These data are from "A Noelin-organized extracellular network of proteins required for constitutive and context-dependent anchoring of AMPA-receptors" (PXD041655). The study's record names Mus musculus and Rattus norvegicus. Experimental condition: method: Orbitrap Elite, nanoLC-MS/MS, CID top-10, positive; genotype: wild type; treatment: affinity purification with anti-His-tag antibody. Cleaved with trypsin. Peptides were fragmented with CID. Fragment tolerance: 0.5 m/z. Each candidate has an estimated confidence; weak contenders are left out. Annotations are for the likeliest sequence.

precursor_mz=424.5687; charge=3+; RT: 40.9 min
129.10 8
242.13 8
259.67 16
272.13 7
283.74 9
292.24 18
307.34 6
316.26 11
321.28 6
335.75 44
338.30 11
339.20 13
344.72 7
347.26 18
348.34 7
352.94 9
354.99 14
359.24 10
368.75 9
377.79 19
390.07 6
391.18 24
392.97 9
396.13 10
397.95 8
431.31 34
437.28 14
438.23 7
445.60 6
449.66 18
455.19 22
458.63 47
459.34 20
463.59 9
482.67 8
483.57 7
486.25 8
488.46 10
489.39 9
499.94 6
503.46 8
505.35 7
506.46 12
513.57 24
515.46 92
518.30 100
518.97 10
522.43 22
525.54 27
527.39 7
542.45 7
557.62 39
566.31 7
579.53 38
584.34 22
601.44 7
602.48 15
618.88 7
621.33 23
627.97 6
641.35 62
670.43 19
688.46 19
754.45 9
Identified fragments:
431.31 y4
518.30 y5 +S
259.67 y5++
316.26 y6++ +L
688.46 y7 +G
344.72 y7++
458.63 y9++ +VE
455.19 b4
584.34 b5 +E
641.35 b6 +G
321.28 b6++
754.45 b7 +L
377.79 b7++
129.10 y1-H2O
242.13 y2-H2O
307.34 y6-H2O++
670.43 y7-H2O
335.75 y7-H2O++
339.20 b3-NH3
437.28 b4-H2O
566.31 b5-H2O
368.75 b7-H2O++
First choice: QVQVEGLSGNIK (99%)
Modified residues: none
Matched intensity: 45%
Bonds covered: 6 of 11
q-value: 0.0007
Neutral mass: 1270.684 Da